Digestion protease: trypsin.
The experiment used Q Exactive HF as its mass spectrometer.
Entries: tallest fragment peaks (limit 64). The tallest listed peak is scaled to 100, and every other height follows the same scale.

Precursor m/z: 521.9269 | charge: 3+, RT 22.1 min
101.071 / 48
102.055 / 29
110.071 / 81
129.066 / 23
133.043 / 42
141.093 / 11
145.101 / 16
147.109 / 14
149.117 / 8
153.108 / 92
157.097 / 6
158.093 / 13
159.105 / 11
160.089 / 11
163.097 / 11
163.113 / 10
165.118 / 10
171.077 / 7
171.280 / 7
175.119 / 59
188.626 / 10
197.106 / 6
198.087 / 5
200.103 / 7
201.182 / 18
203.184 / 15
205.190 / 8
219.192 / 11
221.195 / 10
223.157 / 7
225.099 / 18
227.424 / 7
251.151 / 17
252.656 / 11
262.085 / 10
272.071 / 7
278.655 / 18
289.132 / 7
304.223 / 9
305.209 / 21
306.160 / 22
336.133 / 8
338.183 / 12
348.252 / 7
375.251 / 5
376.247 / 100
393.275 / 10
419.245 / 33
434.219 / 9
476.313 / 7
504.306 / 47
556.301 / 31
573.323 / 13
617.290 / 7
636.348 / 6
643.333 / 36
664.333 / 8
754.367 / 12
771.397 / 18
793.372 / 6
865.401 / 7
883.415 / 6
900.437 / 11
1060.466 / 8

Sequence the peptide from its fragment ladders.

Taking the precursor at m/z 521.9269 with its charge of 3+, we get a neutral mass of 1562.759 Da.

y series, read from the C-terminus, beginning at water plus a proton (19.018):
y1 175.119: +156.101 = R
y2 306.160: +131.041 = M
y3 419.245: +113.085 = L/I
y4 556.301: +137.056 = H
y5 643.333: +87.032 = S
y6 771.397: +128.064 = Q
y7 900.437: +129.040 = E
y8 1060.466: +160.029 = C(+57.02)
From the final y ion to the whole peptide (MH+): 503.30 = a gap that may be A + Q, after taking off the terminal +304.21 (this step gives no order)

Here is the b series, read from the N-terminus and starting from a proton (1.007):
b1 376.247: +375.240 = A with the terminal +304.21
b2 504.306: +128.059 = Q
b3 664.333: +160.027 = C(+57.02)
b4 793.372: +129.039 = E

With a calculated mass of 1562.760 Da, [+304.2054]-AQC[+57.0215]EQSHLMR is the matched peptide. The masses do not tell L from I, so that choice is not read from the ladders.

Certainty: firm
Ion assignments: 101.071 -> immonium Q, 102.055 -> immonium E, 110.071 -> immonium H, 133.043 -> immonium C(cam), 158.093 -> y1-NH3, 175.119 -> y1, 223.157 -> internal-HL-CO, 225.099 -> internal-SH, 251.151 -> internal-HL, 278.655 -> y4 2+, 289.132 -> y2-NH3, 306.160 -> y2, 338.183 -> internal-SHL, 348.252 -> a1, 376.247 -> b1, 419.245 -> y3, 476.313 -> a2, 504.306 -> b2, 556.301 -> y4, 636.348 -> a3, 643.333 -> y5, 664.333 -> b3, 754.367 -> y6-NH3, 771.397 -> y6, 793.372 -> b4, 883.415 -> y7-NH3, 900.437 -> y7, 1060.466 -> y8